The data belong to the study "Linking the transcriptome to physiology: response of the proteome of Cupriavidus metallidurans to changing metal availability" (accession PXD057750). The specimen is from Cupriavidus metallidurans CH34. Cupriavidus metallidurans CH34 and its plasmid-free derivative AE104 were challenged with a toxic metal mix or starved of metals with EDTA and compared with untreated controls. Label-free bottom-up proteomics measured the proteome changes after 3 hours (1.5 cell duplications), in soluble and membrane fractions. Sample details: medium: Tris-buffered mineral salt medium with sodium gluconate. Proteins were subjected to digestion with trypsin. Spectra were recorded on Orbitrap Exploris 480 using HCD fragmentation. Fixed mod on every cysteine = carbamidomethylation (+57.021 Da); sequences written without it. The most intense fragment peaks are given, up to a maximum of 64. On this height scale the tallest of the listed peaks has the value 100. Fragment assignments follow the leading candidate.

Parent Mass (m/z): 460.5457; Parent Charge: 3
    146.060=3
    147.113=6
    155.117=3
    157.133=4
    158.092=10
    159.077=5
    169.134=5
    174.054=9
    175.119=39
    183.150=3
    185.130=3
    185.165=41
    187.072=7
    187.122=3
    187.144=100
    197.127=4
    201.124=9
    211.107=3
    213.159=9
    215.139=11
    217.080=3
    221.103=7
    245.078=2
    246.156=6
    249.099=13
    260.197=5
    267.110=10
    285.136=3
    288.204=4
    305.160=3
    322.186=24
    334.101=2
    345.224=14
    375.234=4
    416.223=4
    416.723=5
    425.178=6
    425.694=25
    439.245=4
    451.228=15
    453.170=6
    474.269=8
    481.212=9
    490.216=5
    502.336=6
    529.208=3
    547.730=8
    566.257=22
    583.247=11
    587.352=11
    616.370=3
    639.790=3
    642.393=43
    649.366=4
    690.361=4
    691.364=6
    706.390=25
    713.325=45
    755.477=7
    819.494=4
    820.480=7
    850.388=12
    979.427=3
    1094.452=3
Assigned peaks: 175.12 y1 | 322.19 y2 | 451.23 y3 | 566.26 y4 | 713.33 y5 | 850.39 y6 | 425.69 y6^2+ | 979.43 y7 | 490.22 y7^2+ | 1094.45 y8 | 547.73 y8^2+ | 583.25 y9^2+ | 639.79 y10^2+ | 215.14 b2 | 158.09 y1-NH3 | 305.16 y2-NH3 | 481.21 y7-H2O^2+ | 197.13 b2-H2O | 187.14 a2 | 159.08 internal AD-CO | 187.07 internal AD | 217.08 internal DE-CO | 245.08 internal DE | 249.10 internal EH-H2O | 267.11 internal EH | 285.14 internal HF | 453.17 internal ADEH
Assignment: TLADEHFDEFR
Conf.: 99%
Monoisotopic mass: 1378.6153 Da | Precursor error: -0.1 ppm | Intensity explained: 58% | Precursor neutral mass: 1378.615 Da | Cleavage: one end was not made by the enzyme